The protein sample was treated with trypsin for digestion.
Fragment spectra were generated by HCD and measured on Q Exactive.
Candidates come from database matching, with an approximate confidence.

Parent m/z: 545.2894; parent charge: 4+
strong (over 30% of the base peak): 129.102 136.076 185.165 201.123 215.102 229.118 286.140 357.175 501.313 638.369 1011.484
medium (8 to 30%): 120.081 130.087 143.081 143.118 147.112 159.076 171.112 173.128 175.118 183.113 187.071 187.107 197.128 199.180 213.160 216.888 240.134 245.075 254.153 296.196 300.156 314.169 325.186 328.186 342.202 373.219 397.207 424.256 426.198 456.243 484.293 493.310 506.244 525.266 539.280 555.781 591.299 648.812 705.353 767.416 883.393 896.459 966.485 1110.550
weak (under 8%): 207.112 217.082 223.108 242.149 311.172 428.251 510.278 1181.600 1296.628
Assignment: AAVDVLSLIDAVDEEHPRTK
Estimated confidence: very high
Formula: C94H156N26O33; Theoretical neutral mass: 2177.1328 Da; Mass error: -2.0 ppm; Backbone bonds with an ion: 14 of 19; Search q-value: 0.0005; Stretches of unproven order: L6-L8, P17-T19
Annotation: 129.102 y1-H2O, 501.313 y4, 638.369 y5, 1011.484 y8, 357.175 b4, 286.140 internal AVD, 143.081 b2, 896.459 y7, 648.812 y11²⁺, 300.156 internal IDA, 767.416 y6, 328.186 internal DVL, 591.299 y10²⁺, 456.243 b5, 506.244 y8²⁺, 1110.550 y9, 484.293 y4-NH3, 555.781 y9²⁺, 314.169 internal VDV, 342.202 internal LID, 147.112 y1, 130.087 y1-NH3, 705.353 y12²⁺, 242.149 b3, 428.251 a5, 1296.628 y11, 311.172 y5-NH3²⁺, 1181.600 y10